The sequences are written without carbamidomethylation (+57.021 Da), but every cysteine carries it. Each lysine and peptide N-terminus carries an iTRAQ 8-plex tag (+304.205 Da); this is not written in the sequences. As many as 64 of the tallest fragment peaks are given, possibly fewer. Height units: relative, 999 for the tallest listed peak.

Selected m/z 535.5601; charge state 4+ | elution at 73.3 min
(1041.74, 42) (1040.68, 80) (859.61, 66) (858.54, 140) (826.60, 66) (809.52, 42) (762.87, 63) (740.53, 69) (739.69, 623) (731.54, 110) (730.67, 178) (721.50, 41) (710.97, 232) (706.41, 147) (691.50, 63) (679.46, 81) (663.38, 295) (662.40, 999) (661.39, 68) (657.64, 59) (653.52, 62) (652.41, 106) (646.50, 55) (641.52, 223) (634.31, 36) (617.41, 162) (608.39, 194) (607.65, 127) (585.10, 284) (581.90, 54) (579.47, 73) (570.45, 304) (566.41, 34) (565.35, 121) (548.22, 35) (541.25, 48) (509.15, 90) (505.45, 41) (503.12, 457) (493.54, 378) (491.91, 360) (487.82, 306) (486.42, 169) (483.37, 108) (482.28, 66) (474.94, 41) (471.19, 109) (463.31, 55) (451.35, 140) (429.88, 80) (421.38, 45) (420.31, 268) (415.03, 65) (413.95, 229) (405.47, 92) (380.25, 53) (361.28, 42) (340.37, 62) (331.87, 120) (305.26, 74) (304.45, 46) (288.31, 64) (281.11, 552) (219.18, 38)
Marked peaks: 451.35 -> y1 | 565.35 -> y2 | 679.46 -> y3 | 340.37 -> y3(2+) | 826.60 -> y4 | 413.95 -> y4(2+) | 463.31 -> y5(2+) | 491.91 -> y6(2+) | 541.25 -> y7(2+) | 585.10 -> y8(2+) | 641.52 -> y9(2+) | 739.69 -> y11(2+) | 420.31 -> b1 | 662.40 -> b3 | 858.54 -> b5 | 429.88 -> b5(2+) | 486.42 -> b6(2+) | 579.47 -> b8(2+) | 657.64 -> b10(2+) | 661.39 -> y3-H2O | 809.52 -> y4-NH3 | 570.45 -> b8-H2O(2+) | 505.45 -> a2 | 634.31 -> a3 | 730.67 -> y11-H2O(2+) or b11(2+) | 421.38 -> b1 iso1 | 566.41 -> y2 iso1 | 663.38 -> b3 iso1 | 859.61 -> b5 iso1
Putative peptide: DLEPVLSVGVFNNK - very strong, 99%
Modifications: only the fixed ones
Molecular formula: C83[13C]14H159N23[15N]2O28
Calculated monoisotopic mass: 2138.2197 Da
Matched intensity: 54%
Cleavages seen: 11 of 13
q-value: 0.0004
Precursor neutral mass: 2138.211 Da
Stretches of unproven order: L2-E3, P4-V5

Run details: Organism(s): Rattus rattus. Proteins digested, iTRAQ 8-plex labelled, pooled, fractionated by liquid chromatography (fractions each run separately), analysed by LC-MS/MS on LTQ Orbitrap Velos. Sample details: material: INS-1E insulinoma cells; strain: INS-1E. Proteins were digested with trypsin. Instrument = LTQ Orbitrap Velos; fragmentation = CID. Fragment masses are of low resolution, good to about 0.5 m/z.